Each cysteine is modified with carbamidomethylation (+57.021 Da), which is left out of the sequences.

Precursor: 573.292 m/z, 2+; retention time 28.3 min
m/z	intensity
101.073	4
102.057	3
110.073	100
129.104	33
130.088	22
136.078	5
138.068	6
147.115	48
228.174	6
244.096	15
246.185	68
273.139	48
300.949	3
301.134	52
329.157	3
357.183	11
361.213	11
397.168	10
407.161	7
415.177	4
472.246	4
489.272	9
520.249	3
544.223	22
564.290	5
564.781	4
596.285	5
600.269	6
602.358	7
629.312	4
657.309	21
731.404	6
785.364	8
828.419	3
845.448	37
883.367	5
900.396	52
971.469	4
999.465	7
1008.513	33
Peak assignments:
147.12: y1+ +K
246.19: y2+ +V
361.21: y3+ +D
489.27: y4+ +Q
602.36: y5+ +I
731.40: y6+ +E
845.45: y7+ +N
1008.51: y8+ +Y
301.13: b2+ +HY
415.18: b3+ +N
544.22: b4+ +E
657.31: b5+ +I
329.16: b5++
785.36: b6+ +Q
900.40: b7+ +D
999.47: b8+ +V
129.10: y1-H2O+
130.09: y1-NH3+
228.17: y2-H2O+
472.25: y4-NH3+
828.42: y7-NH3+
397.17: b3-H2O+
883.37: b7-NH3+
273.14: a2+
629.31: a5+
971.47: a8+
564.29: prec-H2O++
564.78: prec-NH3++
244.10: internal-NE
357.18: internal-NEI
407.16: internal-YNE
520.25: internal-YNEI
101.07: imm(Q)
102.06: imm(E)
110.07: imm(H)
136.08: imm(Y)
Best match: HYNEIQDVK
Confidence in the match: almost certain, 99%
Calculated mass: 1144.5513 Da; Matched intensity: 97%; Backbone bonds with an ion: 8 of 8

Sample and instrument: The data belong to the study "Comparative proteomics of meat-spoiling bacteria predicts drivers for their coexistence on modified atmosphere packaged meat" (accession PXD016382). Sample conditions: material: bacterial cells; medium: meat simulation medium; time: exponential growth phase. The proteins had been digested by trypsin. Acquisition: HCD on Q Exactive HF-X.